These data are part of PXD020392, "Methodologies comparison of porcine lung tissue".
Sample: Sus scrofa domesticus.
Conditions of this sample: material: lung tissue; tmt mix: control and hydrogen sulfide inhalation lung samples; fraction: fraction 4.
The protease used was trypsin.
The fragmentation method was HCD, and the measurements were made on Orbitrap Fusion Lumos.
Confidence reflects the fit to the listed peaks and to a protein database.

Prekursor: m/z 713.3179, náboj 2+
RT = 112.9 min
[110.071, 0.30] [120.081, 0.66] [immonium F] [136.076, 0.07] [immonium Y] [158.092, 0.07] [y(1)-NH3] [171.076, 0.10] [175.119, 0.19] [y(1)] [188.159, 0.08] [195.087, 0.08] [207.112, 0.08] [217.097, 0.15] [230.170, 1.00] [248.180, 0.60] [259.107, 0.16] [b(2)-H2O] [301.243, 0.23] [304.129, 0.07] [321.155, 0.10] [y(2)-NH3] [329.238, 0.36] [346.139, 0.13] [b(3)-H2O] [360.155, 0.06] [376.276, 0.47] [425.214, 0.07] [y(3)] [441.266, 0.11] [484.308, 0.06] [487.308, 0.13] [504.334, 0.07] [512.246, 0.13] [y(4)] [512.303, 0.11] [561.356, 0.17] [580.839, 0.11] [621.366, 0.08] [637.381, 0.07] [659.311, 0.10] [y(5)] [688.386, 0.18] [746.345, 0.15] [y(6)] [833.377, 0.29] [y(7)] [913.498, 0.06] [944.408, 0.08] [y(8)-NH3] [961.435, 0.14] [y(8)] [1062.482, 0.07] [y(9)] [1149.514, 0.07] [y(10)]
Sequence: (+42.01)-SFSTQSSFSSYR, probability 99%
Formula: C62H88N16O23; Precursor error: +0.3 ppm; Intensity explained: 34%; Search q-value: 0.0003; From protein: Keratin 18 (KRT18, A0A5G2RBD3); Location: 2-13; Species: Sus scrofa; Stretches of unproven order: S1-F2, S10-Y11